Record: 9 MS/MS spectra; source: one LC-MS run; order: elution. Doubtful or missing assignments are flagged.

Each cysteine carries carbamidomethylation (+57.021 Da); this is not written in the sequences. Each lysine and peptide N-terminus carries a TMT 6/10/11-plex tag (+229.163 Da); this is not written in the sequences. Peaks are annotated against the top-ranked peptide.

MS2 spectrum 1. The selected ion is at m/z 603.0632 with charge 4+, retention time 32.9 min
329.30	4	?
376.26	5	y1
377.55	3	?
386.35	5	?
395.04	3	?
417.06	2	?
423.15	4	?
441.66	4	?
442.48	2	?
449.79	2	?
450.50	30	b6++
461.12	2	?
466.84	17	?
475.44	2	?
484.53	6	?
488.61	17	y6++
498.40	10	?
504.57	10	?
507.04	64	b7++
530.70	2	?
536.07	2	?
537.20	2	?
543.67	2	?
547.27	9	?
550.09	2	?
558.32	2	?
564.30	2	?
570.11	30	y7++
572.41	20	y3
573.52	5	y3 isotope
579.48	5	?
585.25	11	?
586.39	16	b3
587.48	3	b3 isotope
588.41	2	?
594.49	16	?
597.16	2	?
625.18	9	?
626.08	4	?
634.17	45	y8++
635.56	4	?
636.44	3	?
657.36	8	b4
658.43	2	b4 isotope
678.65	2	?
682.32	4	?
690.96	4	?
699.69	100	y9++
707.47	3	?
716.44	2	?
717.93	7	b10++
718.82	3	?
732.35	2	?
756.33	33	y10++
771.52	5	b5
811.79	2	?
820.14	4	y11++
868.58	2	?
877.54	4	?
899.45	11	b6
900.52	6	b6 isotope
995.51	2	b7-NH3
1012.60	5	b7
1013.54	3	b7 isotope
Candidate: INEANQLMQYDQCLT(-h2o)K, probability 85% or INEANQLMQYD(-h2o)QCLTK, probability 5%

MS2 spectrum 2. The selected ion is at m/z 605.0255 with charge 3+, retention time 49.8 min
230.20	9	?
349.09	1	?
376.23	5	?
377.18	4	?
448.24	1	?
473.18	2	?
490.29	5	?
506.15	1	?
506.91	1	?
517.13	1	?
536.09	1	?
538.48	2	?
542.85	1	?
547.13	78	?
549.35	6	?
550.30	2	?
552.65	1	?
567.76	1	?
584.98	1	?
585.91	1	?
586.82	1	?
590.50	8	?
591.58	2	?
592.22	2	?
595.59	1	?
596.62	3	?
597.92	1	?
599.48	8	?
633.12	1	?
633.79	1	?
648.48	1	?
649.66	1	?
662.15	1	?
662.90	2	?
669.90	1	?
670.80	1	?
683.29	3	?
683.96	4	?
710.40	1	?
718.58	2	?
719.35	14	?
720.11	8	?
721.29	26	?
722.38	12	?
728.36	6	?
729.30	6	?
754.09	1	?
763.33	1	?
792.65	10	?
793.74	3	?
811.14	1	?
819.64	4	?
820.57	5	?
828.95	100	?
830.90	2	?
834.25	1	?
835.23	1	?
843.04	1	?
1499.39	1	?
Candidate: no confident match

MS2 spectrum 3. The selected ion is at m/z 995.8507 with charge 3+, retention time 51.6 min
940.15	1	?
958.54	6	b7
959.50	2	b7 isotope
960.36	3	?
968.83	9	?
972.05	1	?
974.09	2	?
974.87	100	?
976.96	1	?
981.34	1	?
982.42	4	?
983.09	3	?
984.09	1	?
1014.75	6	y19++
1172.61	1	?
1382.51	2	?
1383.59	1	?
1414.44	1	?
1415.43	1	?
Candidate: GTITIQDTGIGM(ox)TQEELVSNLGTIAR and a sodium ion in place of a proton (+21.982 Da), position not fixed by the fragments, probability 40%

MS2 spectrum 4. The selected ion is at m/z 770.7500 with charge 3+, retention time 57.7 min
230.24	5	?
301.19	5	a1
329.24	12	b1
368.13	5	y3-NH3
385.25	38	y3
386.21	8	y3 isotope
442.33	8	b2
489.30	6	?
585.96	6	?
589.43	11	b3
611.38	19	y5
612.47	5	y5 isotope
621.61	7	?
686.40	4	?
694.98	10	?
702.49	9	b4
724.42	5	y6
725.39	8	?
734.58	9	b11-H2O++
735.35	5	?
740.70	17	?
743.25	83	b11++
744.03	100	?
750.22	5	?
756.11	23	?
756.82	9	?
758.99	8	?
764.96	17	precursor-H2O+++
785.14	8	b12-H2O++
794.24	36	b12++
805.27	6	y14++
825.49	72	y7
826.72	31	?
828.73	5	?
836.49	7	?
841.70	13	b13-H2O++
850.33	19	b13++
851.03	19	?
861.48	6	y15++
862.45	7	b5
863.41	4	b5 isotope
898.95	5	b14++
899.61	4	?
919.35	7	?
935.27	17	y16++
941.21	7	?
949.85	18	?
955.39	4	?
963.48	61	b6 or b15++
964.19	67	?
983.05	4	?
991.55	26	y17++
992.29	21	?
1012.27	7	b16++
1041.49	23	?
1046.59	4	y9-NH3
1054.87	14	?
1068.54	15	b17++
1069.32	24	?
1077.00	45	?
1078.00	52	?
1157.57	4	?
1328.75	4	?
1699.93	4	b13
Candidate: VLFICTANVTDTIPEPLR plus a sodium ion in place of a proton (+21.982 Da), site not determined, probability 90%

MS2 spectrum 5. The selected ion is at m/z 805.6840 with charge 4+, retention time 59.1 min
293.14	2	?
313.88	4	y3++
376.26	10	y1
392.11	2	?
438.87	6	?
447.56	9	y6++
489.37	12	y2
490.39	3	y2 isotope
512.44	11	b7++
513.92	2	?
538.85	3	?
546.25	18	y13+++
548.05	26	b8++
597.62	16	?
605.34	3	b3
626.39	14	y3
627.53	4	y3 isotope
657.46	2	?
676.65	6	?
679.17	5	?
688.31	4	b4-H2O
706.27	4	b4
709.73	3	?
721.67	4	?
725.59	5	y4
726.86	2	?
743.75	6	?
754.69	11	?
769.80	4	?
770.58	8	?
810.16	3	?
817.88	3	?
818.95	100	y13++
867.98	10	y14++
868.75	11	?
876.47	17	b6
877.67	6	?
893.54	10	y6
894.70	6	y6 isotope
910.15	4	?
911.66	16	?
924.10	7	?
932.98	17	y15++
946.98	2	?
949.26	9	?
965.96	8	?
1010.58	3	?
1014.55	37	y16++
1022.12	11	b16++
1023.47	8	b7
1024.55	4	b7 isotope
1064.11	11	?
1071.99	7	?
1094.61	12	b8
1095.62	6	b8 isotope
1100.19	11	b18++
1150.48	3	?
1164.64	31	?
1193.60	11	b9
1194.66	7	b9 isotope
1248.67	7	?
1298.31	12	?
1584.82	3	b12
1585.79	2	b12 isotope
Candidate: DMETIGFAVYEVPPELVGQPAVHLK, carrying a sodium ion in place of a proton (+21.982 Da) at an undetermined site, probability 90%

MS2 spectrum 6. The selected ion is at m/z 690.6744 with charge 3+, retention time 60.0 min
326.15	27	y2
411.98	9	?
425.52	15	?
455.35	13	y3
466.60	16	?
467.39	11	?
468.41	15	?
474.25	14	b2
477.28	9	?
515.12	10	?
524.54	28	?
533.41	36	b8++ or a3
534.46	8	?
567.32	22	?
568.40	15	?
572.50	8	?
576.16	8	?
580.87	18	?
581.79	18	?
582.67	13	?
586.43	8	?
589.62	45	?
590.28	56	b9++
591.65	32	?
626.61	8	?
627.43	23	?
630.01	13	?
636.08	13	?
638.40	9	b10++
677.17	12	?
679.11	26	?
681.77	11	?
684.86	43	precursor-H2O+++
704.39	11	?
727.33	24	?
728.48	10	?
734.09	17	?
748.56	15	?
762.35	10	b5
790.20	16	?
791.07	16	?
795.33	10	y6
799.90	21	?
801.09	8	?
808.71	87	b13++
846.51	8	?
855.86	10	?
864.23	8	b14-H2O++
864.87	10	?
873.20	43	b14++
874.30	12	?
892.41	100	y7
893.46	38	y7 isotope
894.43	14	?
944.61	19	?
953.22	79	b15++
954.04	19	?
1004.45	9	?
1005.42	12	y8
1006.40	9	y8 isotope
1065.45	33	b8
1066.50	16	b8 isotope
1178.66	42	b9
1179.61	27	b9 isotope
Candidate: LMSSNSTDLPLNIECF, probability 99%

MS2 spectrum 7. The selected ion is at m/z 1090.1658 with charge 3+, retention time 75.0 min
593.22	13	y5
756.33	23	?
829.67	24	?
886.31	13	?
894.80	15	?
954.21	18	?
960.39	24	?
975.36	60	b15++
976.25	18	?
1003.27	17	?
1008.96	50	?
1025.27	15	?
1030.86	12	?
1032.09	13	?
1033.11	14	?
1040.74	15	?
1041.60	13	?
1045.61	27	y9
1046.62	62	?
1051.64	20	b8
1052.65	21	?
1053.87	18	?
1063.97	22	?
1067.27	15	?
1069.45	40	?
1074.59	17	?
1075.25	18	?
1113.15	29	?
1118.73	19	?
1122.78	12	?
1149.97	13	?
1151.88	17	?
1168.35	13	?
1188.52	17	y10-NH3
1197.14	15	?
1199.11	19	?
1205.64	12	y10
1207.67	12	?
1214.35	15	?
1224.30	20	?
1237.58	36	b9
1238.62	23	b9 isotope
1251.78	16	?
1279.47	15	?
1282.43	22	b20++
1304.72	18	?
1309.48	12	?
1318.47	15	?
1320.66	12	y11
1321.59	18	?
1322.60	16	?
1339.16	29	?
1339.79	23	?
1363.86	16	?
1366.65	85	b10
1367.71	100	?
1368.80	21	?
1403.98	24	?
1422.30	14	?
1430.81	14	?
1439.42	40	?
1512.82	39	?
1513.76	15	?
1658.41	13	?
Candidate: GFTDADNTWEPEENLDCPELIEAFLN, probability 90%

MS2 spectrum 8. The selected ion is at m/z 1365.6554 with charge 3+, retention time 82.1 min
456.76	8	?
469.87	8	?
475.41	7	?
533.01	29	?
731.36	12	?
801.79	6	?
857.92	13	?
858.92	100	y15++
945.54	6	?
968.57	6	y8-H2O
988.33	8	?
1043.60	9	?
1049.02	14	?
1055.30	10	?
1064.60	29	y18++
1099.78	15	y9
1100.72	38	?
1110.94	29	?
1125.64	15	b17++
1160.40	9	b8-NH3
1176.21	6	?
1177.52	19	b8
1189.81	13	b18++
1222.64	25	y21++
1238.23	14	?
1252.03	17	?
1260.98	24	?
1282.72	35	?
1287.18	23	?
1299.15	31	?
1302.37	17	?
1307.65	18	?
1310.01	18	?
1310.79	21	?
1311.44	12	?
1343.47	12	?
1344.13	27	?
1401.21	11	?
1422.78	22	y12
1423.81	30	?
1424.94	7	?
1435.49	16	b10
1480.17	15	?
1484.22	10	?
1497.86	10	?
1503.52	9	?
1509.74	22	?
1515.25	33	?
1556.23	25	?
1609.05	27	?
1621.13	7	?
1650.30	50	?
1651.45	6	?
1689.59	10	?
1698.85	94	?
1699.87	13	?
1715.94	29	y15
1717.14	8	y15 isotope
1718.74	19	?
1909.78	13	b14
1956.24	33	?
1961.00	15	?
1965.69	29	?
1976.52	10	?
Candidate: DN(deam)MEEDNVEESEEEGPWEPPVLPILTWPVLQSR isolated at M+1, probability 30% or DNMEEDN(deam)VEESEEEGPWEPPVLPILTWPVLQSR isolated at M+1, probability 30%

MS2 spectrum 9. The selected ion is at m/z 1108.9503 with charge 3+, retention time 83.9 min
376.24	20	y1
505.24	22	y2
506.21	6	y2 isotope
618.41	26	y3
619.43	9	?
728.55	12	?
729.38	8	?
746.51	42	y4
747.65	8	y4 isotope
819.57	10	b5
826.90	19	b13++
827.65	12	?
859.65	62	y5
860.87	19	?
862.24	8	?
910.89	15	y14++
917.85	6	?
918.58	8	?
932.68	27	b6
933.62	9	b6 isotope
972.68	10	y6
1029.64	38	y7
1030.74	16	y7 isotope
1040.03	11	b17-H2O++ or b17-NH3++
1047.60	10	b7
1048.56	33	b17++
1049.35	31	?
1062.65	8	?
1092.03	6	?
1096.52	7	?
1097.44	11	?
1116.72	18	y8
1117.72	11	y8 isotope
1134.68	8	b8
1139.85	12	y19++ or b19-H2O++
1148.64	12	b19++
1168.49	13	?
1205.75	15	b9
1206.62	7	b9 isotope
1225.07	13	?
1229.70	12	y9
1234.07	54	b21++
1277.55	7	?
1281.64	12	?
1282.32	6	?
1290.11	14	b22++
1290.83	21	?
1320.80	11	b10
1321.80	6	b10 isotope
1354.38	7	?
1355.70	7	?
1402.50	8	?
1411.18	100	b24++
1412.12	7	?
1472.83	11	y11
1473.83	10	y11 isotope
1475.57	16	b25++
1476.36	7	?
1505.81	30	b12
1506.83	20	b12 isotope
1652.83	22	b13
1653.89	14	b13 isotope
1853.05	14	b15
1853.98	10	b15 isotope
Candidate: ILYSLIDSADGQFSINELSGIIQLEK, probability 99%

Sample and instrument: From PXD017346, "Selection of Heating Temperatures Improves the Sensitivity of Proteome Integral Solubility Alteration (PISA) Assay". The sample was taken from Homo sapiens. Sample details: material: cell line lysate. The digesting enzyme was trypsin. MS2 spectra: CID, acquired on Orbitrap Fusion. Fragment tolerance: 0.5 m/z.